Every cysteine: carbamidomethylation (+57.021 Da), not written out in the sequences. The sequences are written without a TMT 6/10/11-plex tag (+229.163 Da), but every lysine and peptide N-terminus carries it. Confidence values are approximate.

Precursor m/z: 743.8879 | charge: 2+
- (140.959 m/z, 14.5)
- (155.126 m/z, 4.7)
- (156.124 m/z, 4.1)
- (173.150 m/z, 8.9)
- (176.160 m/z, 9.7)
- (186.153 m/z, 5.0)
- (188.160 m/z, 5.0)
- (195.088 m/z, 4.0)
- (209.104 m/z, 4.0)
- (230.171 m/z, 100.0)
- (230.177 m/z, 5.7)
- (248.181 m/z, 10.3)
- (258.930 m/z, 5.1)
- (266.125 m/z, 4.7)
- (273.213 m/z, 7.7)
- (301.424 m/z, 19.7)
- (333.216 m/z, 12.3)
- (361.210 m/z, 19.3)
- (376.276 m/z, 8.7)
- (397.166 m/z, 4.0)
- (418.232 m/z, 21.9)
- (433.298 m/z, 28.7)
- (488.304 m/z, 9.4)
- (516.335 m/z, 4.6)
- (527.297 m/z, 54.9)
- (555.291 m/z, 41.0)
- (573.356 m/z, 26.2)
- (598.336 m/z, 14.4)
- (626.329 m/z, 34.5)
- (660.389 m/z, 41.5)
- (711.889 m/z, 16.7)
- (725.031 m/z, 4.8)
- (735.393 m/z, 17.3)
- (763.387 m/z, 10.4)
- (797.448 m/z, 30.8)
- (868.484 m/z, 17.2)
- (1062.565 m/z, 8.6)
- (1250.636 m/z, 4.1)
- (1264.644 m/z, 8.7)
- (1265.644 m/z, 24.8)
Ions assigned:
whole tag: 230.171
a3: 527.297
y5-CH4SO: 660.389
b3: 555.291
b4: 626.329
y6-CH4SO: 797.448
y2: 433.298
y4-CH4SO: 573.356
b2: 418.232
b1: 361.210
a5: 735.393
y7-CH4SO: 868.484
prec-CH4SO++: 711.889
a4: 598.336
a1: 333.216
b5: 763.387
y1: 376.276
y9-CH4SO: 1062.565
internal GHA: 266.125
y3-CH4SO: 516.335
Best hit: MGHAHSGM(ox)GK
Probability: 0.99
Mods: oxidation on M8 | Chemical formula: C56[13C]8H105N17[15N]2O17S2 | Matched intensity: 76% | Bonds covered: 7 of 9 | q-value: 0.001 | Species: Mus musculus | Order not shown by the fragments: S6-M8

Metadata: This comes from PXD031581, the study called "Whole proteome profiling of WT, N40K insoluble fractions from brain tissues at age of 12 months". The sample material stems from Mus musculus. The sample: run type: fraction series; material: hippocampus; time: 12 months of age; extract: RIPA-insoluble fraction (8 M urea, 2% SDS); tmt mix: wild type and N40K transgenic; fraction: 15. Protein cleavage by trypsin. Instrument and fragmentation method: Q Exactive HF, HCD.